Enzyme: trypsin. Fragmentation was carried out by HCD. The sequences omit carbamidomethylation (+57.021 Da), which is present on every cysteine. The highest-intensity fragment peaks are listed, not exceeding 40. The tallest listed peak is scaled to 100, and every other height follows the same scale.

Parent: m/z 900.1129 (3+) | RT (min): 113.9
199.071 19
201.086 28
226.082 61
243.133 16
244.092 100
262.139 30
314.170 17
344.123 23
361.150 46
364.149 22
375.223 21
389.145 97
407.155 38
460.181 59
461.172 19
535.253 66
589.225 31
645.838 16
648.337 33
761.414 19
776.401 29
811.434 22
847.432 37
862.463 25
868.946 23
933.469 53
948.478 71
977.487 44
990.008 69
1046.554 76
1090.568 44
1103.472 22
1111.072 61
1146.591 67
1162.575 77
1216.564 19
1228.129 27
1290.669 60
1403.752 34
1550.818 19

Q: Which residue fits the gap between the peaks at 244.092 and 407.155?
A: Here the gap is 163.063, a match for tyrosine (Y) with its residue mass of 163.063.

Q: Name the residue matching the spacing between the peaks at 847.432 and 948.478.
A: It works out to 101.046, which fits threonine (T) (residue mass 101.048).

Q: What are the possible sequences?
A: ENYAELLEDAFLKN[Deamidated]VTAQICIDK
Certainty: almost certain

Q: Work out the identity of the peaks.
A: {"201.086": "int(AE)", "226.082": "b2-H2O", "243.133": "int(EL)", "244.092": "b2", "262.139": "y2", "314.170": "int(AEL)", "364.149": "int(YAE)", "375.223": "y3", "389.145": "b3-H2O", "407.155": "b3", "460.181": "b4-H2O", "535.253": "y4", "589.225": "b5-H2O", "645.838": "y11^2", "648.337": "y5", "776.401": "y6", "811.434": "y14^2", "847.432": "y7", "868.946": "y15^2", "933.469": "y16^2", "948.478": "y8", "990.008": "y17^2", "1046.554": "y18^2", "1111.072": "y19^2", "1146.591": "y20^2", "1162.575": "y10", "1228.129": "y21^2", "1290.669": "y11", "1403.752": "y12", "1550.818": "y13"}

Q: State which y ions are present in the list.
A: y2, y3, y4, y5, y6, y7, y8, y10, y11, y12, y13, y14, y15, y16, y17, y18, y19, y20 and y21.

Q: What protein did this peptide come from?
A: Collagen alpha-1(VI) chain (COL6A1, P12109), residues 791 to 813.